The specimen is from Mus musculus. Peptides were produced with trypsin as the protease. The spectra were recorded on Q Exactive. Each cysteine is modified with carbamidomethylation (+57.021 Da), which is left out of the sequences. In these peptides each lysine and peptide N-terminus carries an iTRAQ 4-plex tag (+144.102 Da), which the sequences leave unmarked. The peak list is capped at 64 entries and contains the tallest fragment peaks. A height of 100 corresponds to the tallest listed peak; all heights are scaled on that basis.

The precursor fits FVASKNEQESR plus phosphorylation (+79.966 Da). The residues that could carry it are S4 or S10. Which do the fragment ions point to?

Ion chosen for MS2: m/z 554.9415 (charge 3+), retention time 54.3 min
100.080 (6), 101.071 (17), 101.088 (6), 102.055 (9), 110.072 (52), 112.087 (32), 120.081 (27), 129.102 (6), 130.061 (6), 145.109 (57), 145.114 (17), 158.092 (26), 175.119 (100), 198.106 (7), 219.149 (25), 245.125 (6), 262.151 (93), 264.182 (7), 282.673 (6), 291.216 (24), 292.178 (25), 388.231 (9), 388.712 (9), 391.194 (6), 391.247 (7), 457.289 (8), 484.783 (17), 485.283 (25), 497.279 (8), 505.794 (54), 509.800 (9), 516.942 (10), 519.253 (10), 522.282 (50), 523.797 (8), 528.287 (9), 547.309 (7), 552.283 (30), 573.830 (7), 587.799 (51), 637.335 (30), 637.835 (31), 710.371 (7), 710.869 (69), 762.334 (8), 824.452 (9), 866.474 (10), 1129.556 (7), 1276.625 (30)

Looking at y2 at 262.151, y4 at 519.253 and y6 at 762.334, the match is with S4, not with S10. It is on S4, making the peptide FVAS(+79.97)KNEQESR.

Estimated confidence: 99%
Ion assignments: 175.119 y1, 262.151 y2, 391.194 y3, 519.253 y4, 762.334 y6, 292.178 b1, 391.247 b2, 158.092 y1-NH3, 245.125 y2-NH3, 552.283 y8-H3PO4 2+, 587.799 y9-H3PO4 2+, 637.335 y10-H3PO4 2+, 523.797 b7-H3PO4 2+, 264.182 a1, 522.282 p-H3PO4 3+, 101.071 immonium Q, 102.055 immonium E, 112.087 immonium R-NH3, 120.081 immonium F, 145.109 intact tag, 637.835 y10-H3PO4 2+ iso1